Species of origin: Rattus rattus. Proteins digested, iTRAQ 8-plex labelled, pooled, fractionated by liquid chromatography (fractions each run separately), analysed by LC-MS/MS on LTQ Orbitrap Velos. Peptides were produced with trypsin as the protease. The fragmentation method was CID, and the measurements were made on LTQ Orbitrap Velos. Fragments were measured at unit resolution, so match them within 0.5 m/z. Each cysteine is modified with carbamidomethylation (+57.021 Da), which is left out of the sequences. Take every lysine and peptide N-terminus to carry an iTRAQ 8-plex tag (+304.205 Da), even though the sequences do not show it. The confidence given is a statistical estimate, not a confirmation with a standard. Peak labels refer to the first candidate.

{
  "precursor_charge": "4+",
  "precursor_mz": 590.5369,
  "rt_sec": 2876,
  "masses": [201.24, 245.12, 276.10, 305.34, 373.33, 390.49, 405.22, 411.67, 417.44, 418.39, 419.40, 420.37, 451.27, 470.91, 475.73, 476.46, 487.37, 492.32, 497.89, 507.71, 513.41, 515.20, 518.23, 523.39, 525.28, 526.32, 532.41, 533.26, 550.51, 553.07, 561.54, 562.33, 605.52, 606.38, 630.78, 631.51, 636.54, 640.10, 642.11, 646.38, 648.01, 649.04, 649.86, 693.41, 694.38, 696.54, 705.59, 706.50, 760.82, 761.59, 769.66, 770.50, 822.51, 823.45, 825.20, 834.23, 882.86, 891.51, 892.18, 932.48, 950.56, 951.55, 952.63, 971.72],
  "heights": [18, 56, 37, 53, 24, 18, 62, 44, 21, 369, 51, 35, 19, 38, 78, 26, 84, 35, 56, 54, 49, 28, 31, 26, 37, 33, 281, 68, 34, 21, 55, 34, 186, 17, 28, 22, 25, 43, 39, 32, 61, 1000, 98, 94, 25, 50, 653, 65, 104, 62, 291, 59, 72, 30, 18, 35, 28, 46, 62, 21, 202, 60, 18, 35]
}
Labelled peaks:
  418.39 b1
  419.40 b1+i
  492.32 y4
  497.89 y8^2
  532.41 b6^2
  605.52 y10^2
  649.04 y11^2
  693.41 b3
  694.38 b3+i
  705.59 y12^2
  760.82 y13-18^2 or y13-17^2
  769.66 y13^2
  822.51 b4
  823.45 b4+i
  891.51 y15^2
  932.48 b5-18
  950.56 b5
  951.55 b5+i
Suggested sequence: LCDEQLSSQSHYDFGLR
Estimated probability: 99%
Modifications: only the fixed ones | Elemental formula: C94[13C]7H155N28[15N]O34S | Theoretical neutral mass: 2358.1217 Da | Error: -1.4 ppm | Intensity explained: 66% | Measured neutral mass: 2358.118 Da | Residues whose order the peaks leave open: S8-Q9, S10-D13, F14-R17